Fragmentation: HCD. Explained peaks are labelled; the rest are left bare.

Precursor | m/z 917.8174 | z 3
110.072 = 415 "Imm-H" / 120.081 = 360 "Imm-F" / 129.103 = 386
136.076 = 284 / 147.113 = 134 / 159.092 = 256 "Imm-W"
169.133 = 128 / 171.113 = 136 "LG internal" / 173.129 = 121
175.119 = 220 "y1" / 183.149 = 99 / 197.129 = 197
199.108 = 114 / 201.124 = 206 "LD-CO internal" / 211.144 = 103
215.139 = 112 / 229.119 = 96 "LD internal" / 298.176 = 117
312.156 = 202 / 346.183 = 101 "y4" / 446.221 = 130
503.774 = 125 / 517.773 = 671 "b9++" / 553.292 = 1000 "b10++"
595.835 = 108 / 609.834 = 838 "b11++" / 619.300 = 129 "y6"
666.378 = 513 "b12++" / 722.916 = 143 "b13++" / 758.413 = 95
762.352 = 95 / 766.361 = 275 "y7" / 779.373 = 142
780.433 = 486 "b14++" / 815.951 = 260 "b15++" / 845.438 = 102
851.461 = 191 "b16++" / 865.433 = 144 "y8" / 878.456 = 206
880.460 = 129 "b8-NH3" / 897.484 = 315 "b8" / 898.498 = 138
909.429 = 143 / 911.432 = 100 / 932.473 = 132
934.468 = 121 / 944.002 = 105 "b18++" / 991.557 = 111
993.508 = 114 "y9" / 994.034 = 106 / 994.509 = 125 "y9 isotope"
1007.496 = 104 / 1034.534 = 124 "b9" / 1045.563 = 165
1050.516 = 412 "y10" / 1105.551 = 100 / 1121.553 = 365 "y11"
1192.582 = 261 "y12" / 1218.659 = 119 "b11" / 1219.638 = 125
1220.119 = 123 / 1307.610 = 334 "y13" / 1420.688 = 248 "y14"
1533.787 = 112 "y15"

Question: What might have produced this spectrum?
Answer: RQLELGAEHALLLDAAGQVFSWGGGR (prob. 99%)

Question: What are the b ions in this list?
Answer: b8, b9, b10, b11, b12, b13, b14, b15, b16 and b18.

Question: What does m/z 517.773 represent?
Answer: What appears at m/z 517.773 is b9++, namely the first 9 residues (RQLELGAEH), charge 2+.

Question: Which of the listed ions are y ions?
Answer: y1, y4, y6, y7, y8, y9, y10, y11, y12, y13, y14 and y15.

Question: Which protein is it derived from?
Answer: RCC1 domain-containing protein 1 (RCCD1, A6NED2), residues 161 to 186.